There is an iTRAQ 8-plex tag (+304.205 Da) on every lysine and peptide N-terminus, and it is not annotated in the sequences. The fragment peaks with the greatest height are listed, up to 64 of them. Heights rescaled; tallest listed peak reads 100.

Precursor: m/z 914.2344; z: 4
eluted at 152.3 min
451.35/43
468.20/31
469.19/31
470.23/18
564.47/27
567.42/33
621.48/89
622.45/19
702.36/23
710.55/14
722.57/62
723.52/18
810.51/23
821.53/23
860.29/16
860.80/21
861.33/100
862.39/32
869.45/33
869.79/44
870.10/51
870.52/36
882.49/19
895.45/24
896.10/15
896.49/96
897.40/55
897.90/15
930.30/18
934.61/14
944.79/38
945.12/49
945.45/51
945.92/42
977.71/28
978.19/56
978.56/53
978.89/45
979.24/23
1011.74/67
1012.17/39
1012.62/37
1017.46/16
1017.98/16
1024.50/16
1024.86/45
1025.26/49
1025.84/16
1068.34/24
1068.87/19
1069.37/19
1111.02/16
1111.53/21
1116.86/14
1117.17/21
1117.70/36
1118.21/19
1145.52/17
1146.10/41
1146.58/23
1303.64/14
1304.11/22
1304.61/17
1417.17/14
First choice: QFAPIHAEAPEFMEMSVEQEILVTGIK isolated at M+1
Conf.: medium
Runners-up: Q(deam)FAPIHAEAPEFMEMSVEQEILVTGIK [very low]
Measured neutral mass: 3652.908 Da (M+1 peak)
Fragment annotation for the first candidate: y1 (451.35) | y2 (564.47) | y3 (621.48) | y3 isotope (622.45) | y4 (722.57) | y4 isotope (723.52) | y12++ (810.51) | y5 (821.53) | y6 (934.61) | b15++ (1017.46) | y25+++ (1025.26) | b17++ (1111.02) | b20++ (1304.11) | y9 (1304.61) | b22++ (1417.17)

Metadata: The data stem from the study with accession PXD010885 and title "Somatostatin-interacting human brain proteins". Sample species: Homo sapiens. Recorded for this sample: material: brain frontal lobe extract; clinical group: non-dementia postmortem; extract: streptavidin affinity capture eluate with biotinylated somatostatin peptide baits; mixed baits: SST28, SST14, SST14Δ7–10 control. Proteins were digested with trypsin. Instrument used: Orbitrap Fusion ETD. Fragmentation used: CID. Fragment masses are of low resolution, good to about 0.5 m/z.